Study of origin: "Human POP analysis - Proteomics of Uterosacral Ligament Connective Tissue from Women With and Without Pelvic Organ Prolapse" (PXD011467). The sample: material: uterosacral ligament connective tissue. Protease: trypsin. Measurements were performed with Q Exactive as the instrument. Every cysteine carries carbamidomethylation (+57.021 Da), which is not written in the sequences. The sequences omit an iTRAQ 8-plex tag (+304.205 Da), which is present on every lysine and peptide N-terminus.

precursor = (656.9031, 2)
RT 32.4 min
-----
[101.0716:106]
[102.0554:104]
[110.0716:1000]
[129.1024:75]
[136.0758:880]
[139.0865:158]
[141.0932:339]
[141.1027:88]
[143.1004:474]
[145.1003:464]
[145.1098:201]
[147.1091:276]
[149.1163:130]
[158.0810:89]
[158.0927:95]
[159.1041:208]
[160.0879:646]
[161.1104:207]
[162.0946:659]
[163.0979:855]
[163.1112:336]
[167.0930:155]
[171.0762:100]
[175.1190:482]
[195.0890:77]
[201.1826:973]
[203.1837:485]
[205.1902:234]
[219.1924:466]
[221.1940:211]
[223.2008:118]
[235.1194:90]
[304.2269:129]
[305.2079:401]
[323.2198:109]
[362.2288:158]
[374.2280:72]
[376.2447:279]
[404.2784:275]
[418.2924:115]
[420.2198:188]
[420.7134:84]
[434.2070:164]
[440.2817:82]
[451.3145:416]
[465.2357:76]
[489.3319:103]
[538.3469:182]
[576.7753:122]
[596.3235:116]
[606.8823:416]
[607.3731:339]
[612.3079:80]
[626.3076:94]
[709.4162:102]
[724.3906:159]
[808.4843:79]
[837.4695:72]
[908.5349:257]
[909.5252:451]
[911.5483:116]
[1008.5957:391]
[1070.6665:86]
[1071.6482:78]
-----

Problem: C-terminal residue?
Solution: It is arginine (R).

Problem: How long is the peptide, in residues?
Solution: It contains 9 residues.

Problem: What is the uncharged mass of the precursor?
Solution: 1311.792 Da, from (m/z − 1.00728) × 2.

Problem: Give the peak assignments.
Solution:
y1 +R	175.12
y5	596.32
y6 +L	709.42
y7 +V	808.48
y8 +T	909.53
b1 +V	404.28
b6	911.55
y1-NH3	158.09
Imm-Q	101.07
Imm-H	110.07

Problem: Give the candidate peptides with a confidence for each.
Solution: VTVLGHVQR (0.99)